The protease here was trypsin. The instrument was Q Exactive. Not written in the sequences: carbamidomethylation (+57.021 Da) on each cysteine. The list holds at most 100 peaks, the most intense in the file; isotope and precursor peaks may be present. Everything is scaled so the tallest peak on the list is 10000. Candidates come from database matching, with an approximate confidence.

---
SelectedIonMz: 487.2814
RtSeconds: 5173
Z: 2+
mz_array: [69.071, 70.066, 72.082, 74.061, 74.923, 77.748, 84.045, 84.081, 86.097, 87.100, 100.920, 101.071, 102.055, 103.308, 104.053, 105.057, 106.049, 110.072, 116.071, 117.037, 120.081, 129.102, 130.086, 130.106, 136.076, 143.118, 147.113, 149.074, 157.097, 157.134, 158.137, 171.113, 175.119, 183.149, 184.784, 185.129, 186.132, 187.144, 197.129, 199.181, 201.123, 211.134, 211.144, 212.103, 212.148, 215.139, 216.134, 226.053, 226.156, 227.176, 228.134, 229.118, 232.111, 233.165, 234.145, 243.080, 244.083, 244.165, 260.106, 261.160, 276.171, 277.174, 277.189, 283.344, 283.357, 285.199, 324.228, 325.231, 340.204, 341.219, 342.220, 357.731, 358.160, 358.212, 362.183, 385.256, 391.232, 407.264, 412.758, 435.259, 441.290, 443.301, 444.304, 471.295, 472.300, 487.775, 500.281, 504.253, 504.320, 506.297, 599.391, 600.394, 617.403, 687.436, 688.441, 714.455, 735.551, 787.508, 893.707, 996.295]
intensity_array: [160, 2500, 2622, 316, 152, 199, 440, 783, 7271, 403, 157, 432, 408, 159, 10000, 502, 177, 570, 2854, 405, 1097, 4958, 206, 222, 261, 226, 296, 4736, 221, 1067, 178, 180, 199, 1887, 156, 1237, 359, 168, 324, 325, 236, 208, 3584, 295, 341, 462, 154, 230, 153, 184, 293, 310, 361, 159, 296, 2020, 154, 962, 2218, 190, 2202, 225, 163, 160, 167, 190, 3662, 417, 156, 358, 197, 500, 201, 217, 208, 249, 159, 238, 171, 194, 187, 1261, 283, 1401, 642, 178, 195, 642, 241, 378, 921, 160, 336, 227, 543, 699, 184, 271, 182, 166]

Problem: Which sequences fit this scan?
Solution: MQPLLFKP [confident, 99%]

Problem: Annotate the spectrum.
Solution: 116.071 y1, 244.165 y2, 391.232 y3, 504.320 y4, 617.403 y5, 714.455 y6, 357.731 y6^2+, 260.106 b2, 226.156 y2-18, 243.080 b2-17, 232.111 a2, 324.228 internal PLL, 471.295 internal PLLF, 599.391 internal PLLFK, 70.066 imm P, 84.045 imm Q-17, 84.081 imm K-17, 86.097 imm L/I, 101.071 imm Q, 104.053 imm M, 120.081 imm F, 87.100 imm L/I isotope, 105.057 imm M isotope, 244.083 b2-17 isotope, 325.231 internal PLL isotope, 472.300 internal PLLF isotope, 600.394 internal PLLFK isotope

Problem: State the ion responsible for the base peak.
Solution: The m/z 104.053 peak is imm M, meaning the immonium ion of methionine.

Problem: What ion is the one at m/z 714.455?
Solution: At m/z 714.455: y6, corresponding to the last 6 residues (PLLFKP), charge 1+.